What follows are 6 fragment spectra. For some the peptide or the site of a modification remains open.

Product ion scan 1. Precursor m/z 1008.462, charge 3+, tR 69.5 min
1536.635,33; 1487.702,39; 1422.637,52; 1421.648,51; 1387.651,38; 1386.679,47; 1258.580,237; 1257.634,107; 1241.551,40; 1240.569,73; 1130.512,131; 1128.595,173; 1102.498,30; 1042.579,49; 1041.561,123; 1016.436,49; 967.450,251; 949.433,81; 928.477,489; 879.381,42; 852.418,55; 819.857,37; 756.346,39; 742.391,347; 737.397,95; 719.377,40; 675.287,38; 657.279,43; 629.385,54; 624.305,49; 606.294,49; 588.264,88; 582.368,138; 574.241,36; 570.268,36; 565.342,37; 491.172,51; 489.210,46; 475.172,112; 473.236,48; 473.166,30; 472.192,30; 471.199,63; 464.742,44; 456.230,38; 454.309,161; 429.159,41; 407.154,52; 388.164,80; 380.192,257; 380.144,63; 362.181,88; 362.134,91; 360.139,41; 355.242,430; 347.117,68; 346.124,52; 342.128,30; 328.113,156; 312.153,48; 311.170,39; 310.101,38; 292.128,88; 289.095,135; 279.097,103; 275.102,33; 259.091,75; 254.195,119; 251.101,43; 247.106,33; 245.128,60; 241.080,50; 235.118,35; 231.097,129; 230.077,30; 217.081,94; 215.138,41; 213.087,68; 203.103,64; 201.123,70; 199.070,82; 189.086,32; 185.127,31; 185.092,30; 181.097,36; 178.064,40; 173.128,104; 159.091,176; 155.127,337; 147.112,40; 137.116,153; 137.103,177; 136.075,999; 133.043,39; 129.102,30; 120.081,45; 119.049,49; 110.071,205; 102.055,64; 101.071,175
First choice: EIHPFIDDYQYDTEESLWC[Carbamidomethyl]QVTVK[Label:13C(6)15N(2)]
Probability: 90%
Monoisotopic mass: 3022.3786 Da; Matched intensity: 79%; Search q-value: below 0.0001
Fragment ions:
| m/z | ion |
|---|---|
| 101.071 | imm Q |
| 102.055 | a1 |
| 110.071 | imm H |
| 120.081 | imm F |
| 133.043 | imm C(cam) |
| 136.075 | imm Y |
| 137.116 | y1-18 |
| 155.127 | y1 |
| 159.091 | imm W |
| 173.128 | SL-28 internal |
| 189.086 | DT-28 internal |
| 199.070 | DT-18 internal |
| 201.123 | SL internal |
| 203.103 | TE-28 internal |
| 213.087 | TE-18 internal |
| 215.138 | a2 |
| 217.081 | DT internal |
| 231.097 | TE internal |
| 235.118 | HP internal |
| 241.080 | EE-18 internal |
| 245.128 | PF internal |
| 251.101 | DY-28 internal |
| 254.195 | y2 |
| 259.091 | EE internal |
| 279.097 | DY internal |
| 289.095 | C[Carbamidomethyl]Q internal |
| 292.128 | YQ internal |
| 328.113 | DTE-18 internal |
| 342.128 | TEE-18 internal |
| 346.124 | DTE internal |
| 347.117 | WC[Carbamidomethyl] internal |
| 355.242 | y3 |
| 360.139 | TEE internal |
| 362.134 | YDT-18 internal |
| 362.181 | b3-18 |
| 380.144 | YDT internal |
| 380.192 | b3 |
| 388.164 | C[Carbamidomethyl]QV internal |
| 407.154 | DYQ internal |
| 454.309 | y4 |
| 456.230 | y7-17^2 |
| 464.742 | y7^2 |
| 473.236 | PFID internal |
| 475.172 | WC[Carbamidomethyl]Q internal |
| 489.210 | C[Carbamidomethyl]QVT internal |
| 565.342 | y5-17 |
| 574.241 | WC[Carbamidomethyl]QV internal |
| 582.368 | y5 |
| 588.264 | PFIDD internal |
| 737.397 | b6 |
| 852.418 | b7 |
| 928.477 | y7 |
| 949.433 | b8-18 |
| 967.450 | b8 |
| 1041.561 | y8 |
| 1128.595 | y9 |
| 1130.512 | b9 |
| 1240.569 | b10-18 |
| 1241.551 | b10-17 |
| 1257.634 | y10 |
| 1258.580 | b10 |
| 1386.679 | y11 |

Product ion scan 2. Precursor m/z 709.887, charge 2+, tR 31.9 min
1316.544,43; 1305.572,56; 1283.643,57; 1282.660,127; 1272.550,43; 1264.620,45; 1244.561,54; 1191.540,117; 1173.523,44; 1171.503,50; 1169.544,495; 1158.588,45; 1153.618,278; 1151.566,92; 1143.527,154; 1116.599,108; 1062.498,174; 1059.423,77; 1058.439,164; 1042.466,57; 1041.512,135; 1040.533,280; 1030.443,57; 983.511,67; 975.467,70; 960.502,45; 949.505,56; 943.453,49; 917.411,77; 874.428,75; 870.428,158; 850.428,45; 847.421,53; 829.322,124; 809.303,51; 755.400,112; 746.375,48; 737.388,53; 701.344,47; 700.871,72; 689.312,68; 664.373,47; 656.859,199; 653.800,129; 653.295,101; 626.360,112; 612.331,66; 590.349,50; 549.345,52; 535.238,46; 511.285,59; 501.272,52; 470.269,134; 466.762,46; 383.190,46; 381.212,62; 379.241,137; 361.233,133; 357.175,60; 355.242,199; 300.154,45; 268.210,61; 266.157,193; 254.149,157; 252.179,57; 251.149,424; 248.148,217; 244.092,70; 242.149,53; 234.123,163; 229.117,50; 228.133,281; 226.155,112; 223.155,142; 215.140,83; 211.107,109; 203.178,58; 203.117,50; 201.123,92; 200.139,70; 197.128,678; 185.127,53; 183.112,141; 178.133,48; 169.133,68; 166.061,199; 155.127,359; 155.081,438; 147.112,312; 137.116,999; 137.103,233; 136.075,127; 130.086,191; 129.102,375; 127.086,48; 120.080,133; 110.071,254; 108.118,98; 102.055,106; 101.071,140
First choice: K[Label:13C(6)15N(2)]ELGLDEGVDSLK[Label:13C(6)15N(2)]
Probability: 99%
Monoisotopic mass: 1417.7635 Da; Matched intensity: 30%; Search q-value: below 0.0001
Fragment ions:
| m/z | ion |
|---|---|
| 102.055 | imm E |
| 137.116 | y1-18 |
| 155.127 | y1 |
| 248.148 | b2-18 |
| 266.157 | b2 |
| 268.210 | y2 |
| 300.154 | ELG internal |
| 355.242 | y3 |
| 361.233 | b3-18 |
| 379.241 | b3 |
| 470.269 | y4 |
| 549.345 | b5 |
| 626.360 | y6 |
| 664.373 | b6 |
| 737.388 | y7-18 |
| 755.400 | y7 |
| 870.428 | y8 |
| 949.505 | b9 |
| 983.511 | y9 |
| 1040.533 | y10 |
| 1151.566 | b11 |
| 1153.618 | y11 |
| 1282.660 | y12 |

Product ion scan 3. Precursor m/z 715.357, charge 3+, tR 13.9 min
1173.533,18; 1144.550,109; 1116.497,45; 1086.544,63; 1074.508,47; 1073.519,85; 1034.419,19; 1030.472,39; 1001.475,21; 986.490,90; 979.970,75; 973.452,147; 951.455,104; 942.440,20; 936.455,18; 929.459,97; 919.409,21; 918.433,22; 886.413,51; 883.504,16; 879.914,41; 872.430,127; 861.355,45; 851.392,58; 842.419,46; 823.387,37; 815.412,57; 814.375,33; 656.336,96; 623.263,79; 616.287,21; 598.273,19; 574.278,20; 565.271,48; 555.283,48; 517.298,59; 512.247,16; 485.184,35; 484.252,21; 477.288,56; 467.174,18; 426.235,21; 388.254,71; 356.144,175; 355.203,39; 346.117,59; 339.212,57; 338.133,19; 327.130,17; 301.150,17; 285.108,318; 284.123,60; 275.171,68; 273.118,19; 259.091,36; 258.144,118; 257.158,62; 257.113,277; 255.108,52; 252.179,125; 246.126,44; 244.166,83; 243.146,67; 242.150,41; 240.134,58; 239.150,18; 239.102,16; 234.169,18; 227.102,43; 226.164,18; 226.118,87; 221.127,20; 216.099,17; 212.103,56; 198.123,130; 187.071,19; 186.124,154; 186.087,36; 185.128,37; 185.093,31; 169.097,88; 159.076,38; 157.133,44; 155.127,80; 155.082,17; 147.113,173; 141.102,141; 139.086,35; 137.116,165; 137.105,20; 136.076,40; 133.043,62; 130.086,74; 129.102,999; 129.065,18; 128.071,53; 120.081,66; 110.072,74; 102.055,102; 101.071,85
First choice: GKGSLGSQGAK[Carbamidomethyl]DEPEEELQK
Probability: 40%
Next best: GKGSLGSQGAKD[Carbamidomethyl]EPEEELQK - 20%; GKGSLGSQGAKDE[Carbamidomethyl]PEEELQK - 5%
These differ only in where the modification sits.
Fragment ions (first sequence):
| m/z | ion |
|---|---|
| 101.071 | imm Q |
| 102.055 | imm E |
| 129.102 | y1-18 |
| 130.086 | y1-17 |
| 147.113 | y1 |
| 169.097 | b2-17 |
| 186.124 | b2 |
| 226.118 | b3-17 |
| 243.146 | b3 |
| 255.108 | GSQ-18 internal |
| 257.158 | y2-18 |
| 258.144 | y2-17 |
| 273.118 | GSQ internal |
| 275.171 | y2 |
| 338.133 | EPE-18 internal |
| 356.144 | EPE internal |
| 388.254 | y3 |
| 426.235 | b5-17 |
| 485.184 | EPEE internal |
| 517.298 | y4 |
| 598.273 | PEEEL internal |
| 814.375 | b16^2 |
| 851.392 | y15^2 |
| 872.430 | y7 |
| 942.440 | y17-18^2 |
| 951.455 | y17^2 |
| 979.970 | y18^2 |
| 1001.475 | y8 |
| 1116.497 | y9 |

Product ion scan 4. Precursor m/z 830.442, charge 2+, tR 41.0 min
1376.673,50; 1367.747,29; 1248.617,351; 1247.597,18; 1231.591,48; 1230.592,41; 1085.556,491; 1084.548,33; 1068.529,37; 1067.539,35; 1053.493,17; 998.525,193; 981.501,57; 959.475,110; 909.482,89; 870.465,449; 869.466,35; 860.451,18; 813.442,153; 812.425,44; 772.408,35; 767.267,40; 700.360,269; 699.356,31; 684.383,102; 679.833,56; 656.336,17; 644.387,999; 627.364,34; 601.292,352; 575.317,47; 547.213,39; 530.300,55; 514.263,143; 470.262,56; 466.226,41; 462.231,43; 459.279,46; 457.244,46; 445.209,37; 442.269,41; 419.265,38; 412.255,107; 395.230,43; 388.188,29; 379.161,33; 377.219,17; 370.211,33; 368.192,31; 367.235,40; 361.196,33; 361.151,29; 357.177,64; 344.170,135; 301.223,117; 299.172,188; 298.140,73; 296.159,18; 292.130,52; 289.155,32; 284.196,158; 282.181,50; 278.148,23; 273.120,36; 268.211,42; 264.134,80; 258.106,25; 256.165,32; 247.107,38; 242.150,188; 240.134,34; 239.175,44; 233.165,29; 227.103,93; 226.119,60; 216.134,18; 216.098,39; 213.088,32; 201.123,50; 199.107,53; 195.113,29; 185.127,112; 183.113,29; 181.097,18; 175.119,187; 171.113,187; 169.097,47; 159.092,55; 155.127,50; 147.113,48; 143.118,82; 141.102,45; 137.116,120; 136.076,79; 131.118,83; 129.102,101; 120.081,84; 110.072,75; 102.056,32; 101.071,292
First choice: LGLQYSQGLVSGSNAR[Label:13C(6)15N(4)]
Probability: 99%
Monoisotopic mass: 1658.8616 Da; Matched intensity: 51%; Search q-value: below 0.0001
Fragment ions:
| m/z | ion |
|---|---|
| 101.071 | imm Q |
| 136.076 | imm Y |
| 143.118 | a2 |
| 171.113 | b2 |
| 185.127 | y1 |
| 216.098 | SQ internal |
| 242.150 | LQ internal |
| 256.165 | y2 |
| 264.134 | QY-28 internal |
| 273.120 | SQG internal |
| 284.196 | b3 |
| 292.130 | QY internal |
| 299.172 | GLQ internal |
| 361.151 | QYS-18 internal |
| 379.161 | QYS internal |
| 395.230 | b4-17 |
| 412.255 | b4 |
| 462.231 | GLQY internal |
| 514.263 | y5 |
| 575.317 | b5 |
| 601.292 | y6 |
| 679.833 | y13-18^2 |
| 700.360 | y7 |
| 813.442 | y8 |
| 870.465 | y9 |
| 981.501 | y10-17 |
| 998.525 | y10 |
| 1067.539 | y11-18 |
| 1068.529 | y11-17 |
| 1085.556 | y11 |
| 1231.591 | y12-17 |
| 1248.617 | y12 |
| 1376.673 | y13 |

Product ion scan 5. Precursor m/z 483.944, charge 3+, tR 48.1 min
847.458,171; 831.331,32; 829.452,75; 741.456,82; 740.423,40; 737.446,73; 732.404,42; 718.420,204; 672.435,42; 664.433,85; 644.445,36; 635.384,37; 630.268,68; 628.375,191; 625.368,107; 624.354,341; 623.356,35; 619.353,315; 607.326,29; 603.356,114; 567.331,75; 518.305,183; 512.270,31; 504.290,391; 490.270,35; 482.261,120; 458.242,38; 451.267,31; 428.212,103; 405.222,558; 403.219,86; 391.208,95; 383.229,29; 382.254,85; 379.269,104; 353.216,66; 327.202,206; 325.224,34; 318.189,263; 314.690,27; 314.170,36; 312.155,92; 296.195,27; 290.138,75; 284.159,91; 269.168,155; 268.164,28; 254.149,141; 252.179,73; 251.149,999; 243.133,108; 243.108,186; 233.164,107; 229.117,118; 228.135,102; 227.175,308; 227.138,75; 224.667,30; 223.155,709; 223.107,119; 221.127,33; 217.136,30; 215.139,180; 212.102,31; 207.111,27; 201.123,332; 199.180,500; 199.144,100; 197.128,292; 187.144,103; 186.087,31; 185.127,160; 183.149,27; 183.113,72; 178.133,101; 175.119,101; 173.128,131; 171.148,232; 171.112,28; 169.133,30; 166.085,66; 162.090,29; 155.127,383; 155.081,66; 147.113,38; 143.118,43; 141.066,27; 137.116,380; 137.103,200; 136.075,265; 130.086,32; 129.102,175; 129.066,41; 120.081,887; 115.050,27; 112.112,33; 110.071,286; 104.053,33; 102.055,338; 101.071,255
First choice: HIPGVVEVTLSYK[Label:13C(6)15N(2)]
Probability: 99%
Monoisotopic mass: 1448.8119 Da; Matched intensity: 42%; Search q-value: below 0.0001
Fragment ions:
| m/z | ion |
|---|---|
| 102.055 | imm E |
| 110.071 | imm H |
| 136.075 | imm Y |
| 137.116 | y1-18 |
| 155.127 | y1 |
| 223.155 | a2 |
| 251.149 | b2 |
| 254.149 | PGV internal |
| 268.164 | IPG internal |
| 318.189 | y2 |
| 353.216 | PGVV internal |
| 405.222 | b4 |
| 482.261 | PGVVE internal |
| 504.290 | b5 |
| 518.305 | y4 |
| 603.356 | b6 |
| 619.353 | y5 |
| 718.420 | y6 |
| 732.404 | b7 |
| 829.452 | y7-18 |
| 847.458 | y7 |

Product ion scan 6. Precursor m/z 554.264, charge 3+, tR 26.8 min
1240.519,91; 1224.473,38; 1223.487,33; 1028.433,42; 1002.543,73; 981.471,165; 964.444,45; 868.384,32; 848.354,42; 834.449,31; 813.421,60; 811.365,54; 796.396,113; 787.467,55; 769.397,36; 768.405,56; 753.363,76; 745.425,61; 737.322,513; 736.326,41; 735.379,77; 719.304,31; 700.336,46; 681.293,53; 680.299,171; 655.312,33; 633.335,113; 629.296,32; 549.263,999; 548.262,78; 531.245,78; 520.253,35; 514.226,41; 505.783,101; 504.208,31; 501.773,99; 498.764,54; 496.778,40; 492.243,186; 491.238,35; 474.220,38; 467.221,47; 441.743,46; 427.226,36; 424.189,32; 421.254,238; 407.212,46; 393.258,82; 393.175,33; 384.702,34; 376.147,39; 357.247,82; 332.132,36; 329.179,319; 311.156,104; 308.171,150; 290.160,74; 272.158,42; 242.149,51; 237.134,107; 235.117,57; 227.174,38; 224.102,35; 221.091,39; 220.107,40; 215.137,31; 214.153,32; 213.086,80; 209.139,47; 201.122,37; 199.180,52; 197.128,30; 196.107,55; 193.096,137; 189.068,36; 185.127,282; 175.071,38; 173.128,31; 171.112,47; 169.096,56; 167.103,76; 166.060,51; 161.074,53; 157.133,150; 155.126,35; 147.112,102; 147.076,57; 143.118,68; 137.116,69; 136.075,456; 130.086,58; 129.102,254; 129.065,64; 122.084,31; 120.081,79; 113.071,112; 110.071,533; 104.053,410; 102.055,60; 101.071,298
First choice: IAVHPDYQGMGYGSR[Label:13C(6)15N(4)]
Probability: 99%
Monoisotopic mass: 1659.7703 Da; Matched intensity: 66%; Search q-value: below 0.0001
Fragment ions:
| m/z | ion |
|---|---|
| 101.071 | imm Q |
| 104.053 | imm M |
| 110.071 | imm H |
| 136.075 | imm Y |
| 143.118 | AV-28 internal |
| 157.133 | a2 |
| 161.074 | GM-28 internal |
| 171.112 | AV internal |
| 185.127 | b2 |
| 189.068 | GM internal |
| 193.096 | GY-28 internal |
| 209.139 | VH-28 internal |
| 213.086 | PD internal |
| 221.091 | GY internal |
| 235.117 | HP internal |
| 237.134 | VH internal |
| 272.158 | y2 |
| 308.171 | AVH internal |
| 329.179 | y3 |
| 376.147 | PDY internal |
| 393.258 | a4 |
| 421.254 | b4 |
| 424.189 | y8-18^2 |
| 491.238 | b9^2 |
| 492.243 | y4 |
| 504.208 | PDYQ internal |
| 531.245 | y5-18 |
| 548.262 | prec-18^3 |
| 549.263 | y5 |
| 633.335 | b6 |
| 680.299 | y6 |
| 719.304 | y7-18 |
| 737.322 | y7 |
| 796.396 | b7 |
| 848.354 | y8-17 |
| 964.444 | b9-17 |
| 981.471 | b9 |
| 1028.433 | y9 |
| 1223.487 | y11-17 |
| 1240.519 | y11 |

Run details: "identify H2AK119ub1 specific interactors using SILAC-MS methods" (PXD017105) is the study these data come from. This one is from Homo sapiens. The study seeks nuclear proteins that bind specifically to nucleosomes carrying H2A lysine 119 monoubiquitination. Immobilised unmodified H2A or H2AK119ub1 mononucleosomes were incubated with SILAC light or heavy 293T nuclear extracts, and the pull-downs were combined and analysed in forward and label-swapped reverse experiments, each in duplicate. Recorded for this sample: strain: HEK293T; material: nuclear extract pull-down; extract: mononucleosome pull-down, in-gel digest; bait: H2AK119ub1 mononucleosome and unmodified H2A mononucleosome mixed. The peptides result from digestion with trypsin. Fragmentation was carried out by HCD, with Q Exactive as the instrument.